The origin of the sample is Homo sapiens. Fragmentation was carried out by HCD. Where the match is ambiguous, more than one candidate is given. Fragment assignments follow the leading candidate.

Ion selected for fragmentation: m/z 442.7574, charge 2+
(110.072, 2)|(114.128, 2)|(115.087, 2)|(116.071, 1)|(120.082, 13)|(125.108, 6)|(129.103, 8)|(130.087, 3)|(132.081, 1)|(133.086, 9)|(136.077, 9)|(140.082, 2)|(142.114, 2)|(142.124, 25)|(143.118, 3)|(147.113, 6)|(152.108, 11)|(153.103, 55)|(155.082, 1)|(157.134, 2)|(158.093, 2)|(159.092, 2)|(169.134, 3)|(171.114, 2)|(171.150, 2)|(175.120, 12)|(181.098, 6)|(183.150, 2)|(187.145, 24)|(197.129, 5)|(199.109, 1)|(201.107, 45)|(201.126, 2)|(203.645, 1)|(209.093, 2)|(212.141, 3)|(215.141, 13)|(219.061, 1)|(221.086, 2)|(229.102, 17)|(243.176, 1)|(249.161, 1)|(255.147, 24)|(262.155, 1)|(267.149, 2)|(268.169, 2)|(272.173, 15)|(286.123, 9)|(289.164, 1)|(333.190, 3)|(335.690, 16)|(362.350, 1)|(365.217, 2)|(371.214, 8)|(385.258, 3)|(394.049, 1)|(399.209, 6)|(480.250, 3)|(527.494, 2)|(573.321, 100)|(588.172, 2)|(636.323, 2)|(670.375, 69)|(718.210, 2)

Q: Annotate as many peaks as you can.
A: int GL-28 (143.118), y1-17 (158.093), int GL (171.114), y1 (175.120), int TP-18 (181.098), a2 (187.145), b2-18 (197.129), int TP (199.109), int PM-28 (201.107), b2 (215.141), int PM (229.102), y2-17 (255.147), int GLP (268.169), y2 (272.173), int PMG (286.123), y6(2+) (335.690), y3 (385.258), int PMGL (399.209), y5 (573.321), y6 (670.375)

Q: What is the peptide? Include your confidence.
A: LTPMGLPR (prob. 98%)